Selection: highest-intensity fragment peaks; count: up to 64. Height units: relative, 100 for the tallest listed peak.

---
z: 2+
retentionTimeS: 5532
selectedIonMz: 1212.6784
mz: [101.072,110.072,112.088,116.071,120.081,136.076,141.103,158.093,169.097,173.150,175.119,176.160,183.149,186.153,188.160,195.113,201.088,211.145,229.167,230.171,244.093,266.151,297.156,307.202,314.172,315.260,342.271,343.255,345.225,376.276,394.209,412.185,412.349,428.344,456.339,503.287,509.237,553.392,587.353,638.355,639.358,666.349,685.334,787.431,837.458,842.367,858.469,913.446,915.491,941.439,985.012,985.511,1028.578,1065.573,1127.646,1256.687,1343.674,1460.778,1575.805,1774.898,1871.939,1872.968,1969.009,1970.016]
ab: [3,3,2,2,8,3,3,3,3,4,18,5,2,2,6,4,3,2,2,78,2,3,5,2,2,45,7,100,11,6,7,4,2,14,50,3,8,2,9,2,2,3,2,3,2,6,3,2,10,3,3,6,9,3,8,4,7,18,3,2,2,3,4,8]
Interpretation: [+229.1629]-LLPPAQDGFEVLGAAELEAVR (99%)
Modified residues: a TMT 6/10/11-plex tag on the N-terminus
Formula: C107[13C]4H179N26[15N]O33
Calculated mass: 2423.3263 Da
Precursor error: +6.6 ppm
Intensity explained: 85%
Backbone bonds with an ion: 15 of 20
From protein: Immunity-related GTPase family Q protein (Irgq, Q8VIM9)
Location: 178-198
Species: Mus musculus
Fragment annotation: 101.07 = imm. Q, 112.09 = imm. R-NH3, 120.08 = imm. F, 141.10 = internal PA-CO, 158.09 = y1-NH3, 169.10 = internal PA, 175.12 = y1, 183.15 = internal LP-CO, 195.11 = internal PP, 201.09 = internal AE, 211.15 = internal LP, 230.17 = whole tag, 244.09 = internal QD, 266.15 = internal PPA, 297.16 = internal PAQ, 314.17 = internal AEL, 315.26 = a1, 343.26 = b1, 345.23 = y3, 394.21 = internal PPAQ, 412.19 = internal PAQD, 428.34 = a2, 456.34 = b2, 509.24 = internal PPAQD, 553.39 = b3, 587.35 = y5, 787.43 = y7, 858.47 = y8, 915.49 = y9, 985.01 = y19^2, 985.51 = y19^2 M+1, 1028.58 = y10, 1127.65 = y11, 1256.69 = y12, 1460.78 = y14, 1575.81 = y15, 1774.90 = y17, 1871.94 = y18, 1969.01 = y19, 1970.02 = y19 M+1

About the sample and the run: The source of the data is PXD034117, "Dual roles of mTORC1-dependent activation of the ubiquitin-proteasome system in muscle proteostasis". Taxon: Mus musculus. The sample: material: skeletal muscle. Enzyme: trypsin. The instrument in this experiment was Q Exactive HF.